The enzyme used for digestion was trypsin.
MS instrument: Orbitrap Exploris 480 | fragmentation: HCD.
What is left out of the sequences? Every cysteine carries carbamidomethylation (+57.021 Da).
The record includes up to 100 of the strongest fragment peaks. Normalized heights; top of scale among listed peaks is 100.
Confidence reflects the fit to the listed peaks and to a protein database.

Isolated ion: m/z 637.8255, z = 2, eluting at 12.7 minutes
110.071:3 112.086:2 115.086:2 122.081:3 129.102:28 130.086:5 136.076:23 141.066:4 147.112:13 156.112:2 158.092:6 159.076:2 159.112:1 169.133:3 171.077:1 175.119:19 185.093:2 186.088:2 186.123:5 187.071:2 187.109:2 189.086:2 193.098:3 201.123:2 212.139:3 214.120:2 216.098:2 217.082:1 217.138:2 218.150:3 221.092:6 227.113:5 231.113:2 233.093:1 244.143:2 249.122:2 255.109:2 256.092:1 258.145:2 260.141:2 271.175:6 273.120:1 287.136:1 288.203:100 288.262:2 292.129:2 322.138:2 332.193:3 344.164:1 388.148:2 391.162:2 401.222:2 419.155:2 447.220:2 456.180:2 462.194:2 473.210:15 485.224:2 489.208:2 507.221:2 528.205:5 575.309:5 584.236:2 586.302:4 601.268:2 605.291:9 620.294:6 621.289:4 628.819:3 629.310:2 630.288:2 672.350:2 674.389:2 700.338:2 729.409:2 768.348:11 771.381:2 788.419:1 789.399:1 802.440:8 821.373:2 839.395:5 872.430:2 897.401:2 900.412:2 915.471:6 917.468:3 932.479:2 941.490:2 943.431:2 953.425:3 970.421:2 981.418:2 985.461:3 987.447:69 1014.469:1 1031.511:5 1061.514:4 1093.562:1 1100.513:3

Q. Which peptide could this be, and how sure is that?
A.
- SRNDQVATDIR (prob. 99%)

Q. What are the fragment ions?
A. 175.119 y1; 288.203 y2; 575.309 y5; 674.389 y6; 802.440 y7; 917.468 y8; 1031.511 y9; 244.143 b2; 473.210 b4; 601.268 b5; 700.338 b6; 771.381 b7; 987.447 b9; 158.092 y1-NH3; 271.175 y2-NH3; 227.113 b2-NH3; 456.180 b4-NH3; 584.236 b5-NH3; 292.129 b5-H2O^2+; 970.421 b9-NH3; 485.224 b9-H2O^2+; 628.819 prec-H2O^2+; 629.310 prec-NH3^2+; 189.086 internal TD-CO; 217.082 internal TD; 112.086 immonium R-NH3

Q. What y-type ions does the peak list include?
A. y1, y2, y5, y6, y7, y8 and y9.